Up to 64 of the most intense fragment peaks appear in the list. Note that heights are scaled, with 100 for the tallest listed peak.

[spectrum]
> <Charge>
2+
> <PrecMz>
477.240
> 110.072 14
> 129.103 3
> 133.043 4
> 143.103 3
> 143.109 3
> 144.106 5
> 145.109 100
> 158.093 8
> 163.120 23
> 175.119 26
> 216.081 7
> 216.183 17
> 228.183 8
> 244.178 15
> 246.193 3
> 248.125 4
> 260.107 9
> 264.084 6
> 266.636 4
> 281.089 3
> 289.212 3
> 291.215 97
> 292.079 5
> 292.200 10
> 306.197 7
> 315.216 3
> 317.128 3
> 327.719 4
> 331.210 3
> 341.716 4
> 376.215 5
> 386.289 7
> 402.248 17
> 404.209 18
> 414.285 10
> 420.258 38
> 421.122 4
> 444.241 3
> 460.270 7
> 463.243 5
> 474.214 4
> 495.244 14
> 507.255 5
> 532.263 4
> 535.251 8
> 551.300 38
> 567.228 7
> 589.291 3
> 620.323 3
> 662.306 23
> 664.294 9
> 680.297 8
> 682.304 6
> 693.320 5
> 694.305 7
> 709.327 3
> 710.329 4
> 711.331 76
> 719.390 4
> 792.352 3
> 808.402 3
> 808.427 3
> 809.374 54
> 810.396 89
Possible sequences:
#1 (itraq4)-FGNC(cam)GVR (prob. 0.90)
Modified residues: an iTRAQ 4-plex tag on the N-terminus and carbamidomethylation on C4 | Calculated monoisotopic mass: 952.4671 Da | Explained intensity: 20% | Order not fixed by the main ion series: G2-N3
Fragment matches: 175.119 -> y1, 331.210 -> y3, 662.306 -> y6, 463.243 -> b3, 680.297 -> b5, 158.093 -> y1-NH3, 474.214 -> y4-NH3, 133.043 -> imm(C(cam)), 145.109 -> tag ion

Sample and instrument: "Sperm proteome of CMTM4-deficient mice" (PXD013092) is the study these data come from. Organism(s): Mus musculus. The sample: material: sperm; itraq mix: Cmtm4 knockout and wild type. Digestion protease: trypsin. Measurements were performed with Q Exactive as the instrument.